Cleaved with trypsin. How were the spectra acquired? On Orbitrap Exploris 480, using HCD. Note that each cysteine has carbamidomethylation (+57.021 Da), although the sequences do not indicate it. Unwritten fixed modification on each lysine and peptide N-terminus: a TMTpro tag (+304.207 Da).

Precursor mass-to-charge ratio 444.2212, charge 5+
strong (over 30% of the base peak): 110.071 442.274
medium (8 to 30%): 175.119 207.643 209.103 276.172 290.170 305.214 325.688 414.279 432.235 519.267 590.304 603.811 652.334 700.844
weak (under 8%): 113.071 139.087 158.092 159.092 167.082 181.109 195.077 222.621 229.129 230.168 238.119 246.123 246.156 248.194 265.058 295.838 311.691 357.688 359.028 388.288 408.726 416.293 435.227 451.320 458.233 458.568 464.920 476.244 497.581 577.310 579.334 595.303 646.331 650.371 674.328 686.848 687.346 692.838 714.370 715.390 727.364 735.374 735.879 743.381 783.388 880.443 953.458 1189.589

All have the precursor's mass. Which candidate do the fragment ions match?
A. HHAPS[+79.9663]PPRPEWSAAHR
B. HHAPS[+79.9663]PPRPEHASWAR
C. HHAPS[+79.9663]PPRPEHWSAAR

B. Series b and y, matched ions: 12 for A, 16 for B and 14 for C.

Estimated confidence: 0.99
Explained peaks: immonium H = 110.071, y1-NH3 = 158.092, immonium W = 159.092, y1 = 175.119, internal-HA-CO = 181.109, internal-HA = 209.103, y2-NH3 = 229.129, y2 = 246.156, internal-PS[+79.9663] = 265.058, b2²⁺ = 290.170, intact tag = 305.214, b3²⁺ = 325.688, b5-H3PO4²⁺ = 408.726, a1 = 414.279, y3 = 432.235, y11³⁺ = 435.227, b1 = 442.274, b10³⁺ = 497.581, y4 = 519.267, internal-PPRPE = 577.310, b2 = 579.334, y5 = 590.304, y10²⁺ = 603.811, b3 = 650.371, y11²⁺ = 652.334, y12-H3PO4²⁺ = 686.848, y12-H3PO4²⁺ isotope = 687.346, internal-PPRPEH = 714.370, y6 = 727.364, y13-H3PO4²⁺ = 735.374, y13-H3PO4²⁺ isotope = 735.879, y8 = 953.458, y10-NH3 = 1189.589